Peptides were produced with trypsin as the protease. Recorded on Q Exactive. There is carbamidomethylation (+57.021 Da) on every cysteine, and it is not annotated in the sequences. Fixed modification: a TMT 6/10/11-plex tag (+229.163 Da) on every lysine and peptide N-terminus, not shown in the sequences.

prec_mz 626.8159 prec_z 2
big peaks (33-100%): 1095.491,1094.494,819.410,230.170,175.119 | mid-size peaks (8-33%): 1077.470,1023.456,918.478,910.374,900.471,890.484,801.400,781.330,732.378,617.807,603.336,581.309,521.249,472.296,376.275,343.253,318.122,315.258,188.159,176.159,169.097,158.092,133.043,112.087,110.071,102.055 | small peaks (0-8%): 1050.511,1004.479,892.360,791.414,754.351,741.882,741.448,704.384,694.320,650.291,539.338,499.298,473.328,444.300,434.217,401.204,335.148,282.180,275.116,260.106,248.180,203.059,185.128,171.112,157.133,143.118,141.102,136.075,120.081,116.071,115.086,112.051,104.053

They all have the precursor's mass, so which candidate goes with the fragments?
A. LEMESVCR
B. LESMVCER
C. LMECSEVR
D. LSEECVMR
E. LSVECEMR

Option A. The number of matched b and y ions is 13 for A, 5 for B, 5 for C, 3 for D and 3 for E.

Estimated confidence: very high, 99%
Fragment annotation: imm E 102.055, imm M 104.053, imm R-NH3 112.087, imm C(cam) 133.043, y1-NH3 158.092, y1 175.119, tag ion 230.170, internal VC 260.106, a1 315.258, y2-NH3 318.122, y2 335.148, b1 343.253, y3 434.217, a2 444.300, b2 472.296, y4 521.249, b3 603.336, prec-H2O++ 617.807, y5 650.291, a4 704.384, b4 732.378, y6 781.330, a5 791.414, b5-H2O 801.400, b5 819.410, a6 890.484, y7-H2O 892.360, b6-H2O 900.471, y7 910.374, b6 918.478